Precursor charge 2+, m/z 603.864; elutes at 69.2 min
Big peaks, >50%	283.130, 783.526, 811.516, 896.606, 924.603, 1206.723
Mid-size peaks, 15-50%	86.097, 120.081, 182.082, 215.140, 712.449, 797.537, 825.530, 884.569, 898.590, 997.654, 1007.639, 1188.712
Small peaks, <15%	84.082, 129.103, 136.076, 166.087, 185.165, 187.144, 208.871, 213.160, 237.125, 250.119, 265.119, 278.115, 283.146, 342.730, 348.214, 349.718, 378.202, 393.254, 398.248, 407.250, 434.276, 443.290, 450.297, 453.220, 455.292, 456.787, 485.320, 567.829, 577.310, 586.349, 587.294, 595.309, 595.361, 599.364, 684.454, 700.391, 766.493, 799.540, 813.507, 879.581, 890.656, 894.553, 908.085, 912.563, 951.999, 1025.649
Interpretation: SRLKNLVLTY (0.99)
Molecular formula: C55H95N15O15
Calculated mass: 1205.7132 Da
Intensity explained: 64%
Bond coverage: 6 of 9
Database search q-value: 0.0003
Organism: Homo sapiens
Residues the ladder does not order: S1-K4
What each peak is: 896.606: a8, 811.516: b7, 783.526: a7, 1206.723: p, 924.603: b8, 283.130: y2, 1007.639: b9-H2O, 712.449: b6, 86.097: immonium L/I, 182.082: y1, 997.654: a9, 136.076: immonium Y, 1025.649: b9, 684.454: a6, 599.364: b5, 485.320: b4, 378.202: y3-H2O, 348.214: b6-NH3²⁺, 265.119: y2-H2O, 84.082: immonium K-NH3

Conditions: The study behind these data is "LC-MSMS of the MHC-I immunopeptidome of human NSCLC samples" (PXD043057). Source species: Homo sapiens. Experimental condition: material: lung tumor tissue; clinical group: non-small cell lung carcinoma; extract: MHC class I immunoprecipitation (W6/32), eluted peptides. The peptides were analyzed without enzymatic digestion. MS instrument: orbitrap.